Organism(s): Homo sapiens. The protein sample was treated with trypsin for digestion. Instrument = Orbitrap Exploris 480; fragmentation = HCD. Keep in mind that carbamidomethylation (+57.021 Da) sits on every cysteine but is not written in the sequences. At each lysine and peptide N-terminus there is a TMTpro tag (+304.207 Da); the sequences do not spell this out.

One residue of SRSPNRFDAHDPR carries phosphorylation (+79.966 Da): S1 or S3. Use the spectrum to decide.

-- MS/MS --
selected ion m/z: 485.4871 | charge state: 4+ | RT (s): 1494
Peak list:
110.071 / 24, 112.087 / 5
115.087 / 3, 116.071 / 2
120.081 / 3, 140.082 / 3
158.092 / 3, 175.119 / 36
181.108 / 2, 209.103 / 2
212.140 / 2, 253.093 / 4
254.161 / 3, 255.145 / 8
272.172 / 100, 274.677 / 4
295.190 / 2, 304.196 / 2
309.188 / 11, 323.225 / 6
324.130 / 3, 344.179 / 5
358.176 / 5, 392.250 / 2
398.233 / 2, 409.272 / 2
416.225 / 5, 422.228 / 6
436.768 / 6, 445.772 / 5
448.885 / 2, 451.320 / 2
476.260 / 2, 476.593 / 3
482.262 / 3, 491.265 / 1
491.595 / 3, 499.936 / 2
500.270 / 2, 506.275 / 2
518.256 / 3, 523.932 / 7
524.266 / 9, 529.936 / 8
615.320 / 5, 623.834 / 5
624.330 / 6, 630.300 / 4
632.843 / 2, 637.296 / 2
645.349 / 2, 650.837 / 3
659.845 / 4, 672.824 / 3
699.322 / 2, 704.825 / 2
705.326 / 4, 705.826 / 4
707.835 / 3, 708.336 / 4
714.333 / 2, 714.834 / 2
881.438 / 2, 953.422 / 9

Take b(2)++ at 274.677 and b(1) at 392.250: this evidence fits S3 and not S1. The modification is on S3: SRS[Phospho]PNRFDAHDPR.

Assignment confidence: confident, 98%
Matched peaks:
* 175.119 = y(1)
* 272.172 = y(2)
* 392.250 = b(1)
* 274.677 = b(2)++
* 358.176 = b(3)++
* 672.824 = b(8)++
* 448.885 = b(8)+++
* 708.336 = b(9)++
* 518.256 = b(10)+++
* 158.092 = y(1)-NH3
* 254.161 = y(2)-H2O
* 255.145 = y(2)-NH3
* 309.188 = b(3)-H3PO4++
* 623.834 = b(8)-H3PO4++
* 181.108 = int AH-CO
* 209.103 = int AH
* 253.093 = int HD
* 324.130 = int DAH
* 630.300 = int PNRFD
* 110.071 = Imm-H
* 112.087 = Imm-R-NH3
* 120.081 = Imm-F
* 624.330 = b(8)-H3PO4++ 13C